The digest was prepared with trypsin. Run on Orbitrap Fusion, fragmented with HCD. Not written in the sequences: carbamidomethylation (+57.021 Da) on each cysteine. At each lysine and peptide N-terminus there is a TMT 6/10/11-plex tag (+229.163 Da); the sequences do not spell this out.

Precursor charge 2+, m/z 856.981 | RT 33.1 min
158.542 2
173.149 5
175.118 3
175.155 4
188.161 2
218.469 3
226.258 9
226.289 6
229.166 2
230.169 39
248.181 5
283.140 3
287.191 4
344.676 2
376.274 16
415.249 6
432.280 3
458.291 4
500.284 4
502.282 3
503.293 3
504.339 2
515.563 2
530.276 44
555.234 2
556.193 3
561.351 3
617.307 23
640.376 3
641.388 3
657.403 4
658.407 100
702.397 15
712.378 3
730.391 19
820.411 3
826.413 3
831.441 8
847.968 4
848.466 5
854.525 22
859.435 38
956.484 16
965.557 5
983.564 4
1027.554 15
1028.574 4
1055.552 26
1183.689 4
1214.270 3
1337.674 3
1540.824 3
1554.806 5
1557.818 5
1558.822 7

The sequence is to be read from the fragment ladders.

Converting the precursor at m/z 856.981 (2+) to neutral mass gives 1711.947 Da.

y-ion ladder, read starting at the C-terminus, from H2O plus a proton (19.018):
y1 376.274: +357.256 = K(+229.16)
y2 504.339: +128.065 = Q
y3 561.351: +57.012 = G
y4 658.407: +97.056 = P
y6 854.525: +196.118 = a gap, perhaps P + V
y7 983.564: +129.039 = E
y9 1183.689: +200.125 = a gap, perhaps L/I + S, or T + V
From the last y ion to the intact peptide (MH+): 529.27 = a gap, perhaps H + Y, or N + W, after taking off the terminal +229.16

Beginning at a proton (1.007), read the b ions from the N-terminus:
b1 287.191: +286.184 = G with the terminal +229.16
b2 415.249: +128.058 = Q
b3 530.276: +115.027 = D
b4 617.307: +87.031 = S
b5 730.391: +113.084 = L/I
b6 859.435: +129.044 = E
b7 956.484: +97.049 = P
b8 1055.552: +99.068 = V
b(n) 1337.674: +282.122 = an unassigned stretch
What is left from the last b ion to MH+ less water: 357.27 = K(+229.16)

The spectrum matches GQDSIEPVPGQK, whose calculated mass is 1711.951 Da. The mass differences alone cannot distinguish L from I.

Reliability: 99%
What each peak is:
- y4, 658.407
- b3, 530.276
- intact tag, 230.169
- b6, 859.435
- b8, 1055.552
- b4, 617.307
- y6, 854.525
- b5, 730.391
- b7, 956.484
- y1, 376.274
- a5, 702.397
- a8, 1027.554
- a6, 831.441
- b2, 415.249
- precursor-NH3^2, 848.466
- y7-H2O, 965.557
- b1, 287.191
- y7, 983.564
- y9, 1183.689
- precursor-H2O^2, 847.968
- y3, 561.351
- internal PGQ, 283.140
- y4-NH3, 641.388
- a3, 502.282
- b11, 1337.674
- b5-H2O, 712.378
- y2, 504.339